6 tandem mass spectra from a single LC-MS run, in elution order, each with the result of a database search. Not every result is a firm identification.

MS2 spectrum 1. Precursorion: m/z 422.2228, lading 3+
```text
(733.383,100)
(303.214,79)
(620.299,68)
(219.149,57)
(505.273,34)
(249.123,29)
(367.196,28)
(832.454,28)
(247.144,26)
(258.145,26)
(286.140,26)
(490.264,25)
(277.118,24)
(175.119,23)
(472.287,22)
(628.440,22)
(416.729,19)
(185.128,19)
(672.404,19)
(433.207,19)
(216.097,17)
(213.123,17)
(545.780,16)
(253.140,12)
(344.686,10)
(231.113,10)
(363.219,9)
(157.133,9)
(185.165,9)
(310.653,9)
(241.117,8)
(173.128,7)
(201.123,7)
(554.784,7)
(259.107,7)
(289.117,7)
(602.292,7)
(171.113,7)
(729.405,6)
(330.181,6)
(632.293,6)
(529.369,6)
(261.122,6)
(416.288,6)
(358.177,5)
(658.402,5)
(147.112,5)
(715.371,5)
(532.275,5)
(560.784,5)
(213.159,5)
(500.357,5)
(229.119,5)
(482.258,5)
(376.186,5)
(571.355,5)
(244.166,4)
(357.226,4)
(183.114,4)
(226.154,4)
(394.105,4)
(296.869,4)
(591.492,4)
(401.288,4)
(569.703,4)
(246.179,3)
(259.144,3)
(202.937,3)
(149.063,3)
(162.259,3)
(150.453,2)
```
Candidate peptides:
  (cam)-VEFVLDSDKR [strong, 85%]
Fragment ions:
175.119: y1
303.214: y2
505.273: y4
253.140: y4²⁺
620.299: y5
310.653: y5²⁺
733.383: y6
367.196: y6²⁺
832.454: y7
416.729: y7²⁺
490.264: y8²⁺
554.784: y9²⁺
286.140: b2
433.207: b3
532.275: b4
602.292: y5-H2O
715.371: y6-H2O
258.145: a2
185.165: internal VL-CO
201.123: internal LD-CO
213.159: internal VL
219.149: internal FV-CO
229.119: internal LD
247.144: internal FV
249.123: internal EF-CO
259.107: internal EF-H2O
277.118: internal EF
358.177: internal EFV-H2O
376.186: internal EFV

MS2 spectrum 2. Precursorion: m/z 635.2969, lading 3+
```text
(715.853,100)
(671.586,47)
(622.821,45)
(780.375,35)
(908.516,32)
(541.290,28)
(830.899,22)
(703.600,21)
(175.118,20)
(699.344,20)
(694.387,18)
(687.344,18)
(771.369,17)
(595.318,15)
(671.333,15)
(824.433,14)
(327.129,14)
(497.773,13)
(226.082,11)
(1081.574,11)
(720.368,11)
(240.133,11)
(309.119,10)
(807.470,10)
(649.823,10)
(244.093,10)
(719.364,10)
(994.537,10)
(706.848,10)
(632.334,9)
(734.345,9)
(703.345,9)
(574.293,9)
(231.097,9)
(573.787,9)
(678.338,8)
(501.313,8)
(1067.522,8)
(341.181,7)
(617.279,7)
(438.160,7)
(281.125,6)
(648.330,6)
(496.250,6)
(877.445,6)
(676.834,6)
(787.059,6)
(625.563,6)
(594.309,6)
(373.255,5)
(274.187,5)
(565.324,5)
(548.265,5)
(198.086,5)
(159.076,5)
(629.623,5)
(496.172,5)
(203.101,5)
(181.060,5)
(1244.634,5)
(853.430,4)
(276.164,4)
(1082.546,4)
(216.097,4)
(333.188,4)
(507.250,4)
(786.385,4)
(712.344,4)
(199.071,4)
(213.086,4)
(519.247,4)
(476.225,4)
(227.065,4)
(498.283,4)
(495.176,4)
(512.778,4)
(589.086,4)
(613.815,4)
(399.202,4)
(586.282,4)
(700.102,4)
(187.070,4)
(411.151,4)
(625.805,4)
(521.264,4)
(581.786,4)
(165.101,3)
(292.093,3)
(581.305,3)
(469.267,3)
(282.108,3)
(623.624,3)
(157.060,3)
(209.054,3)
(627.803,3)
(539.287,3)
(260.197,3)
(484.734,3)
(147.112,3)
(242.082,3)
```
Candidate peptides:
  ENTEGEYSGLEH(cam)QVVR [weak, 60%]
  ENTEGEYSGLE(cam)HQVVR [very weak, 15%]
Same sequence; the site is what is uncertain.
Fragment ions, taking the likeliest candidate:
175.118: y1
274.187: y2
373.255: y3
501.313: y4
824.433: y6
469.267: y7²⁺
994.537: y8
497.773: y8²⁺
1081.574: y9
541.290: y9²⁺
1244.634: y10
622.821: y10²⁺
687.344: y11²⁺
715.853: y12²⁺
780.375: y13²⁺
830.899: y14²⁺
244.093: b2
613.815: y10-H2O²⁺
678.338: y11-H2O²⁺
706.848: y12-H2O²⁺
771.369: y13-H2O²⁺
226.082: b2-H2O
227.065: b2-NH3
327.129: b3-H2O
216.097: a2
629.623: precursor-NH3³⁺
159.076: internal EG-CO
187.070: internal EG
203.101: internal TE-CO
213.086: internal TE-H2O
231.097: internal TE

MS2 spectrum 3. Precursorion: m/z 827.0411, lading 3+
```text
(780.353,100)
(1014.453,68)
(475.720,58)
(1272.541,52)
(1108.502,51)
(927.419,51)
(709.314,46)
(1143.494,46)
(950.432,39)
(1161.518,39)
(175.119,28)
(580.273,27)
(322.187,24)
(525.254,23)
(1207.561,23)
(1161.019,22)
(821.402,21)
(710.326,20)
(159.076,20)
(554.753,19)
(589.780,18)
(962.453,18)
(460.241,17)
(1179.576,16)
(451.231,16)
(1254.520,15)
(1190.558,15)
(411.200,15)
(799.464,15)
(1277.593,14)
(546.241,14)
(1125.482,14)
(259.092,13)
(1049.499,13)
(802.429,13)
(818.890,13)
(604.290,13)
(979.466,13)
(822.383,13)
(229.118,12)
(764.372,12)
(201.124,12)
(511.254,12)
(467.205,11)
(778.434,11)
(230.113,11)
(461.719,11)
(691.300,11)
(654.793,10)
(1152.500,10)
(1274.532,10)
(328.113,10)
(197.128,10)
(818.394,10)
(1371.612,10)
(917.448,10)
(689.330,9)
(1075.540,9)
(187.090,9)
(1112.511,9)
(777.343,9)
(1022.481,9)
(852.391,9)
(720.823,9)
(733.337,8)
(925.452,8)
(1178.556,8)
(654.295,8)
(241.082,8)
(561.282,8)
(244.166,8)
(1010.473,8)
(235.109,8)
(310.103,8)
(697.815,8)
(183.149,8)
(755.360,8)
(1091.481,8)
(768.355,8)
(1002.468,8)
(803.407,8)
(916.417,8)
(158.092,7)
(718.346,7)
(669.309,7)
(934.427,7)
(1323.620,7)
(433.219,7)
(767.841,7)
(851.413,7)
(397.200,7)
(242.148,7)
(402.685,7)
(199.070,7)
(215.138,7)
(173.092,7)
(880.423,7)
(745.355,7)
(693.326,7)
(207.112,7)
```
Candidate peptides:
  SAPLSH(cam)NSQEVEESFAEEEFR [moderate, 70%]
Fragment ions:
175.119: y1
322.187: y2
451.231: y3
580.273: y4
709.314: y5
780.353: y6
927.419: y7
1014.453: y8
1143.494: y9
1272.541: y10
1371.612: y11
1112.511: y18²⁺
1161.019: y19²⁺
159.076: b2
764.372: b7
851.413: b8
979.466: b9
1108.502: b10
554.753: b10²⁺
1207.561: b11
604.290: b11²⁺
733.337: b13²⁺
950.432: b17²⁺
158.092: y1-NH3
433.219: y3-H2O
691.300: y5-H2O
1125.482: y9-H2O
1254.520: y10-H2O
1152.500: y19-NH3²⁺
1091.481: b10-NH3
546.241: b10-NH3²⁺
1190.558: b11-NH3
767.841: b14-H2O²⁺
1179.576: a11
201.124: internal LS
207.112: internal SF-CO
229.118: internal EV
235.109: internal SF
241.082: internal EE-H2O
259.092: internal EE
1161.518: y19²⁺ 13C

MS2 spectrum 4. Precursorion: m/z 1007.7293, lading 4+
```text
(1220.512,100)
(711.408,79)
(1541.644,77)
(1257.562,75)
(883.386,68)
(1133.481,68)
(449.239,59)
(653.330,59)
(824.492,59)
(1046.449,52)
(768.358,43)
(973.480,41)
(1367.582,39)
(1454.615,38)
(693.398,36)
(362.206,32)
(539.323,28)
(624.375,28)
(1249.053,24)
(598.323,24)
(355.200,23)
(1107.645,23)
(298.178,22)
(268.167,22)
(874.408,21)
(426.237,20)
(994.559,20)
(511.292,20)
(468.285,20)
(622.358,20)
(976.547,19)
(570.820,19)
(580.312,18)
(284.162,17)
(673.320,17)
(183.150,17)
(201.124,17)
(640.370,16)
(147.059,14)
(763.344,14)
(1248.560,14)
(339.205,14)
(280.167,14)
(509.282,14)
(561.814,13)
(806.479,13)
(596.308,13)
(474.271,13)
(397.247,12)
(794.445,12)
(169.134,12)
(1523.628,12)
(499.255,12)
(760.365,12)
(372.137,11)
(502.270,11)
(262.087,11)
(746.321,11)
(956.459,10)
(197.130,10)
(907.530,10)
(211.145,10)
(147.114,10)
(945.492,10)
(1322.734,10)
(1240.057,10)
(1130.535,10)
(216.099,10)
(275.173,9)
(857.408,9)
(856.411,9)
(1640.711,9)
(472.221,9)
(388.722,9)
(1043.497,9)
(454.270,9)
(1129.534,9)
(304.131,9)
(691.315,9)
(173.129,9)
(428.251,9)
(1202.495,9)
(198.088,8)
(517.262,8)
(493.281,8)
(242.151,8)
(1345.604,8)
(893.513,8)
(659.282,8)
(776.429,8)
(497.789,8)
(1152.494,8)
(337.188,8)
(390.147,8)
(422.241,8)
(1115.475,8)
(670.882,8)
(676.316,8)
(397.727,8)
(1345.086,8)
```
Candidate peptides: no reliable match

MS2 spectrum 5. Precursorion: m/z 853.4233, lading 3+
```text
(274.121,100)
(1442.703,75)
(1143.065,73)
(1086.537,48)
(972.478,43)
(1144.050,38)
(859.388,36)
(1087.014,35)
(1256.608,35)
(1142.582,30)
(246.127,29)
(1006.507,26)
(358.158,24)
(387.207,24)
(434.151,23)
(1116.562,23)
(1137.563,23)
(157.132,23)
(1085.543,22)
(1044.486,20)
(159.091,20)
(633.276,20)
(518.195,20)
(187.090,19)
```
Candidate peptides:
  IC(cam)LC(cam)LDEIVWNGLLENTDKD(-h2o)R [very weak, 35%]
  IC(cam)LC(cam)LDEIVWNGLLENTD(-h2o)KDR [very weak, 35%]
  IC(cam)LC(cam)LDEIVWNGLLENT(-h2o)DKDR [very weak, 10%]
  IC(cam)LC(cam)LDEIVWNGLLE(-h2o)NTDKDR [very weak, 10%]
Same sequence; the site is what is uncertain.
Fragment ions, taking the likeliest candidate:
859.388: y7
972.478: y8
1085.543: y9
1142.582: y10
1256.608: y11
1442.703: y12
1006.507: y17²⁺
1086.537: y18²⁺
1143.065: y19²⁺
274.121: b2
387.207: b3
1116.562: b9
1144.050: b19²⁺
246.127: a2
358.158: internal LDE
434.151: internal C(cam)LC(cam)
518.195: internal C(cam)LDE
159.091: imm(W)

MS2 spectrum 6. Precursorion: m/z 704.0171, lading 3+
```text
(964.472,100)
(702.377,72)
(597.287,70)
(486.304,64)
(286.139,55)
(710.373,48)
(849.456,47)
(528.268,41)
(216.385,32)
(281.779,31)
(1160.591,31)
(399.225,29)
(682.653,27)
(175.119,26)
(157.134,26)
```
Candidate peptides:
  (cam)-VEIESLFDGVDFSEPLTR [weak, 40%]
Fragment ions:
175.119: y1
486.304: y4
702.377: y6
849.456: y7
964.472: y8
286.139: b2
399.225: b3
528.268: b4
597.287: b5-H2O
710.373: b6-H2O

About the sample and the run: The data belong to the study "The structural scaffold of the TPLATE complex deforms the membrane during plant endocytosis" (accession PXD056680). Sample: Arabidopsis thaliana. Digest: trypsin.